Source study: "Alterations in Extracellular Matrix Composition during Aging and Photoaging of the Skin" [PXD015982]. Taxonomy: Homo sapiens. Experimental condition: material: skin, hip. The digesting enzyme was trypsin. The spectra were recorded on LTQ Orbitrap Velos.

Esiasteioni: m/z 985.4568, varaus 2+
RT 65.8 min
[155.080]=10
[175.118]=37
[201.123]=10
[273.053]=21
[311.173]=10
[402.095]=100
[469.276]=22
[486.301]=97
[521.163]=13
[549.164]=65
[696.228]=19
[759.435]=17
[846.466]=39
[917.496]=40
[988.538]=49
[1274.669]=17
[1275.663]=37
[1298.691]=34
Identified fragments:
ion	m/z
y1	175.12
b2	273.05
b3	402.10
y4-NH3	469.28
y4	486.30
b4	549.16
b5	696.23
y7	759.44
y8	846.47
y9	917.50
y10	988.54
y13	1274.67
First choice: C(pyrocam)EEFFSQAAASSSVPTLR
Confidence: tentative, 40%
Neutral mass: 1968.899 Da